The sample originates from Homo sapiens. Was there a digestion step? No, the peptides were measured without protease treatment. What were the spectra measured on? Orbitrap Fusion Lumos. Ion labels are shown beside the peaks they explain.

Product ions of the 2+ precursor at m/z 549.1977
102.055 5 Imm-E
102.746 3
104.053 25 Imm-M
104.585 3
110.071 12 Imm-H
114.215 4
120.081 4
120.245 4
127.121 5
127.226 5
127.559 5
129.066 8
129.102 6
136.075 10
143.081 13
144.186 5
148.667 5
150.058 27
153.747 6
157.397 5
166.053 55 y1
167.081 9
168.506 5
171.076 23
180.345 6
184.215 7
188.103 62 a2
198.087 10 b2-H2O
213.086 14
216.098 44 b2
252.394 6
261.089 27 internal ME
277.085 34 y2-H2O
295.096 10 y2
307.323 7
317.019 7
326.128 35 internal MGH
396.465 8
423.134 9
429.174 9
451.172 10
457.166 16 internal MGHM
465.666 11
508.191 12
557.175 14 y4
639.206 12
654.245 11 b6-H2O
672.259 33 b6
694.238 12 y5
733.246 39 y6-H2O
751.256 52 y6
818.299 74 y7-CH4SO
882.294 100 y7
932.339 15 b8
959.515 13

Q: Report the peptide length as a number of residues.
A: It contains 9 residues.

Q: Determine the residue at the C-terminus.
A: Methionine, written M.

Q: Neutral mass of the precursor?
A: The neutral mass is 1096.381 Da, from (m/z − 1.00728) × 2.

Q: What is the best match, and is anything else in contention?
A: NTMGHMMEM[+15.9949]
Conf.: near certain
Other possibilities: none close

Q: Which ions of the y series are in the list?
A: y1, y2, y4, y5, y6 and y7.